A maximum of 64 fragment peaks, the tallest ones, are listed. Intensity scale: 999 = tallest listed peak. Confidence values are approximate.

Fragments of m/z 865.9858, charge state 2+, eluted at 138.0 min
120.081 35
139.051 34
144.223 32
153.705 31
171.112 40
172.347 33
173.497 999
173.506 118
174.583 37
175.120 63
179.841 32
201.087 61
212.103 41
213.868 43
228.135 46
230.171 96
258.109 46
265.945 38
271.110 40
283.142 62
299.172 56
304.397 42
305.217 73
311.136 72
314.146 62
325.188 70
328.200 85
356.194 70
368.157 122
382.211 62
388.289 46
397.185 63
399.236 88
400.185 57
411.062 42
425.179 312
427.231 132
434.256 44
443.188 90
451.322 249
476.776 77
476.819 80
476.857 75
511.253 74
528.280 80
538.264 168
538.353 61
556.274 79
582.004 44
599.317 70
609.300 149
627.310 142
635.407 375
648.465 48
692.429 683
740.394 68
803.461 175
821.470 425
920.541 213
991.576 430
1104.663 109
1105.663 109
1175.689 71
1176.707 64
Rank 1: EAGAGGLAIAVEGPSK[TMTpro]
Conf.: 0.99
PTMs: a TMTpro tag on K16
Molecular formula: C69[13C]7H128N18[15N]2O25
Calculated monoisotopic mass: 1729.9535 Da
Matched intensity: 60%
Bond coverage: 12 of 15
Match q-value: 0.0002
Protein's organism: Mus musculus
Interpreted peaks: 171.112 internal GL | 201.087 b2 | 228.135 internal GGL | 258.109 b3 | 299.172 internal AGGL | 305.217 cleaved tag | 311.136 b4-H2O | 368.157 b5-H2O | 425.179 b6-H2O | 443.188 b6 | 451.322 y1 | 528.280 a7 | 538.264 b7-H2O | 538.353 y2 | 556.274 b7 | 599.317 a8 | 609.300 b8-H2O | 627.310 b8 | 635.407 y3 | 692.429 y4 | 740.394 b9 | 803.461 y5-H2O | 821.470 y5 | 920.541 y6 | 991.576 y7 | 1104.663 y8 | 1105.663 y8 iso1 | 1175.689 y9

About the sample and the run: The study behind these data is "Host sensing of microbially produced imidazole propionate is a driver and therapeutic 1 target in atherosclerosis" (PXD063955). Species of origin: Mus musculus. Protease used: trypsin. For these measurements the instrument was Orbitrap Fusion and fragmentation was done by HCD.